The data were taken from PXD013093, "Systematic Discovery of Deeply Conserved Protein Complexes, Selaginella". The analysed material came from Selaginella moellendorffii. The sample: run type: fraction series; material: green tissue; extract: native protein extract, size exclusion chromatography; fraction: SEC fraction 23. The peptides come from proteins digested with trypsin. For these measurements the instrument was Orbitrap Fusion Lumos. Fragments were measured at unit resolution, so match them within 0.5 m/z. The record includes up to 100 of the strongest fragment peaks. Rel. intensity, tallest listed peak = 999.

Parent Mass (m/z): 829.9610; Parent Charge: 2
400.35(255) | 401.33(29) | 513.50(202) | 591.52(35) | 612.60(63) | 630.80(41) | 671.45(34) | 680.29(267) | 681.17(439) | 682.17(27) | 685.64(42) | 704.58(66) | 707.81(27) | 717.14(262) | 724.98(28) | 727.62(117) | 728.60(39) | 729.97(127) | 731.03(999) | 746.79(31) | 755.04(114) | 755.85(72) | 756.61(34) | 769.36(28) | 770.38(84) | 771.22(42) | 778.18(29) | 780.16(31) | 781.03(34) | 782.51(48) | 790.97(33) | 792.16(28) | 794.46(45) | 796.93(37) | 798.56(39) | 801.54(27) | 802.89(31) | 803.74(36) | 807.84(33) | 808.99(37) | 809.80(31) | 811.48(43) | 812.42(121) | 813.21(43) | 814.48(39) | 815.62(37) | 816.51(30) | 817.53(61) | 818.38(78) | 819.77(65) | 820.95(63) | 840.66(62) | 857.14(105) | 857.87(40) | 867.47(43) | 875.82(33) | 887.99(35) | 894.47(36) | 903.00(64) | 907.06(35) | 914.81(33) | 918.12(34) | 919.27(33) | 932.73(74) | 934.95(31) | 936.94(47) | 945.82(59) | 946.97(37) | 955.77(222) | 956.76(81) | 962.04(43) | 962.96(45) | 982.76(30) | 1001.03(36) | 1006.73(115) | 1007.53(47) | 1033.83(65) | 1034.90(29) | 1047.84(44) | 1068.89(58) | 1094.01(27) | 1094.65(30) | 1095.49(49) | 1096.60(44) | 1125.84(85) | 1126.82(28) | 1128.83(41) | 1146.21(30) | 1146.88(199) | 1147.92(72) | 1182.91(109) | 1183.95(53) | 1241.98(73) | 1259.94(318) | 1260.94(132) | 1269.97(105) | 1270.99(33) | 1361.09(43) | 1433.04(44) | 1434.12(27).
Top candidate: LIYSGGIDLDVLPQR, probability 99%
Chemical formula: C75H123N19O23; Matched intensity: 39%; Backbone bonds with an ion: 11 of 14; Observed mass: 1657.907 Da; Residues the ladder does not order: P13-R15
Ions assigned:
mz,ion
1259.94,b12
717.14,y13(2+)
400.35,y3
955.77,y8
513.50,y4
1146.88,b11
1260.94,b12 isotope
727.62,y6
1182.91,y11
1269.97,y12
1125.84,y10
956.76,y8 isotope
932.73,b9
1241.98,b12-18
1147.92,b11 isotope
704.58,b7
819.77,b8
612.60,y5
840.66,y7
1068.89,y9
1183.95,y11 isotope
1433.04,y13
1047.84,b10
1128.83,b11-18
728.60,y6 isotope
591.52,b6
914.81,b9-18
1270.99,y12 isotope
401.33,y3 isotope
1126.82,y10 isotope
1434.12,y13 isotope
801.54,b8-18